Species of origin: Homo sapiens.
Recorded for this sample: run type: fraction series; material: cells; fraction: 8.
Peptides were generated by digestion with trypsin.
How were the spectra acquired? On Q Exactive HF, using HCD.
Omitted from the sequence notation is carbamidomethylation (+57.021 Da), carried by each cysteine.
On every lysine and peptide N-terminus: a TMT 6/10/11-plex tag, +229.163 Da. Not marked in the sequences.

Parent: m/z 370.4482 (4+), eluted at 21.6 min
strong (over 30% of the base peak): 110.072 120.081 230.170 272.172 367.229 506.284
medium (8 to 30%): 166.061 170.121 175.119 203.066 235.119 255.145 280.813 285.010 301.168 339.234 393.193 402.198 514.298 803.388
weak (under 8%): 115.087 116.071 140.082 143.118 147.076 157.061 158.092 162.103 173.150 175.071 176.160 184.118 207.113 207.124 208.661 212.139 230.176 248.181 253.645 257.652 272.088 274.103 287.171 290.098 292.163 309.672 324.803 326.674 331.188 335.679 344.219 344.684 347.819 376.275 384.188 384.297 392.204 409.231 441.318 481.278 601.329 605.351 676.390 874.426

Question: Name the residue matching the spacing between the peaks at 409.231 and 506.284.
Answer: They sit 97.053 apart, and that matches proline (P) (residue mass 97.053).

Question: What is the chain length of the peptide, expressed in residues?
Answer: 11 residues in total.

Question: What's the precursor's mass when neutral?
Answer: Multiplying (m/z − 1.00728) by 4 gives a neutral mass of 1477.764 Da.

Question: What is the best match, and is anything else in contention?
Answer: HFSSDAVPHPR
How sure: very high

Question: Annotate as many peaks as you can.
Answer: 110.072 (immonium H), 120.081 (immonium F), 147.076 (int(SS-28)), 157.061 (int(SS-18)), 158.092 (y1-17), 175.071 (int(SS)), 175.119 (y1), 184.118 (b1^2), 203.066 (int(SD)), 207.124 (int(PH-28)), 230.170 (cleaved tag), 235.119 (int(PH)), 253.645 (y4^2), 255.145 (y2-17), 257.652 (b2^2), 272.088 (int(SSD-18)), 272.172 (y2), 274.103 (int(SDA)), 290.098 (int(SSD)), 292.163 (b3-18^2), 301.168 (b3^2), 335.679 (b4-18^2), 339.234 (a1), 344.684 (b4^2), 367.229 (b1), 392.204 (y3-17), 393.193 (b5-18^2), 402.198 (b5^2), 409.231 (y3), 506.284 (y4), 514.298 (b2), 601.329 (b3), 605.351 (y5), 676.390 (y6), 803.388 (b5), 874.426 (b6)

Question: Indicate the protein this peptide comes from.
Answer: E3 ubiquitin-protein ligase UBR4 (UBR4, Q5T4S7), residues 921 to 931.

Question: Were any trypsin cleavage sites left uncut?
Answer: No, none.

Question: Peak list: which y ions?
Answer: y1, y2, y3, y4, y5 and y6.

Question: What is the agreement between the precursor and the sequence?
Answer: Theoretical m/z = 370.4480, thus error = +0.5 ppm.